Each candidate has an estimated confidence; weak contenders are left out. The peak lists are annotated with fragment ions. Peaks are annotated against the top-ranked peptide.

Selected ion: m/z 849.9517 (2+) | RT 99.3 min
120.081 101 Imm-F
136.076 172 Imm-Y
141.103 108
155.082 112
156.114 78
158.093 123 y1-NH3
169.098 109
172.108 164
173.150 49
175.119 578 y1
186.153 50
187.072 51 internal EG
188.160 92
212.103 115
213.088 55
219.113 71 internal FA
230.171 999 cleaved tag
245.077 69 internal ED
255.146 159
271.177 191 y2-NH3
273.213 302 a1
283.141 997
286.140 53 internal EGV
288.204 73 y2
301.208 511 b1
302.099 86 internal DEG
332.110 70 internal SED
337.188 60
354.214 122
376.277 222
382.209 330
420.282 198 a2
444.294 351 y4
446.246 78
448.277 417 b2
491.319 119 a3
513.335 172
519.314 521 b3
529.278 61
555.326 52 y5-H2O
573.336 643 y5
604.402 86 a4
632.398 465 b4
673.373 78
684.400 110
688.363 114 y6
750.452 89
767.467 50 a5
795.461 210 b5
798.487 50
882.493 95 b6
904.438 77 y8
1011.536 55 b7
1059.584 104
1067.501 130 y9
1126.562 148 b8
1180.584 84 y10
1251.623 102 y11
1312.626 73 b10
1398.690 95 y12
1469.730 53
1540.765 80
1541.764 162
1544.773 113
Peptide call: [+229.1629]-AFALYSEDEGVLR
Match confidence: 0.99
Chemical formula: C74[13C]4H120N17[15N]O24
Mass error: +3.6 ppm
Matched intensity: 65%
Bonds covered: 12 of 12
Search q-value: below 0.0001
Measured neutral mass: 1697.889 Da
Order not shown by the fragments: none

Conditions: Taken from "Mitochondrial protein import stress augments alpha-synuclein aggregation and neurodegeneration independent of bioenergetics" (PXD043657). Species of origin: Mus musculus. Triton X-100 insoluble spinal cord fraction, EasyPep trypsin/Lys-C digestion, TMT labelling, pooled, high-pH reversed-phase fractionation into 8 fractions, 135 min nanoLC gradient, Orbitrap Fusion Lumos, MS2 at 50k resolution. Recorded for this sample: material: spinal cord, Triton X-100 insoluble fraction; extract: 0.5% Triton X-100 insoluble fraction. Protease: trypsin. Recorded on Orbitrap Fusion Lumos.